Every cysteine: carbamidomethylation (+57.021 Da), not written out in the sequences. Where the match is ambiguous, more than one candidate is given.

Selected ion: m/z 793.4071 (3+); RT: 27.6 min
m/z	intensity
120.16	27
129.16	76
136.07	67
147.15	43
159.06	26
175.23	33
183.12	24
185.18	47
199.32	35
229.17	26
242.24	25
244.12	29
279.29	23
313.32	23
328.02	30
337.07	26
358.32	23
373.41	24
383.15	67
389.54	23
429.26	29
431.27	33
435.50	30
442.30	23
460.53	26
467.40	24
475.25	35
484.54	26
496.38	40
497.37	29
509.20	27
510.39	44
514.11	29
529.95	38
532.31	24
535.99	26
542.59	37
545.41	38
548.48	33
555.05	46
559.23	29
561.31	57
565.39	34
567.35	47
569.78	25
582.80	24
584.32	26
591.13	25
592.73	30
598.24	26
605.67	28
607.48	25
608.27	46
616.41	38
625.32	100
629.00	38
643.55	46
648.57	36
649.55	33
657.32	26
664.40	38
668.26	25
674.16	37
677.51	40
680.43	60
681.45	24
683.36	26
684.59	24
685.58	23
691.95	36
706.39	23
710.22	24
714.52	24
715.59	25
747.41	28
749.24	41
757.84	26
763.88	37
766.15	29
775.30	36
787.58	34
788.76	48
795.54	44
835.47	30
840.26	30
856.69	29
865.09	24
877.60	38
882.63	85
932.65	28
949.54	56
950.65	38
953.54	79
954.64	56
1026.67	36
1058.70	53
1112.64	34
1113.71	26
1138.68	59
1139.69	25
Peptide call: VM[Oxidation]IHQPLGGYQGQASDIAIHAR - 98%
Mods: oxidation on M2; Error: +1.4 ppm; Cleavages seen: 13 of 21; Source protein: ATP-dependent Clp protease proteolytic subunit (clpP, P57547); Protein positions: 134-155; Observed mass: 2377.199 Da; Order not fixed by the main ion series: V1-Q5, P6-L7, G12-Q13, H20-A21
Assigned peaks: 175.23 = y1, 383.15 = y3, 496.38 = y4, 567.35 = y5, 680.43 = y6, 795.54 = y7, 882.63 = y8, 953.54 = y9, 1138.68 = y11, 569.78 = y11 2+, 715.59 = y13 2+, 877.60 = y17 2+, 625.32 = b5, 313.32 = b5 2+, 835.47 = b7, 949.54 = b9, 475.25 = b9 2+, 1112.64 = b10, 749.24 = b14 2+, 229.17 = b2-H2O or y2-NH3, 787.58 = precursor-H2O 3+, 136.07 = Imm-Y, 681.45 = y6 M+1, 950.65 = b9 M+1, 954.64 = y9 M+1, 1113.71 = b10 M+1, 1139.69 = y11 M+1

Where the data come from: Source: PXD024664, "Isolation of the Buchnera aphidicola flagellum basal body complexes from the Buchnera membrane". The sample comes from Buchnera aphidicola str. APS (Acyrthosiphon pisum). Sample details: strain: APS (symbiont of Acyrthosiphon pisum); material: Buchnera cells isolated from pea aphids; host: Acyrthosiphon pisum line LSR1, 4th instar. Proteolysis: trypsin. Spectrometer: Orbitrap Fusion. Fragment m/z values are accurate only to about 0.5.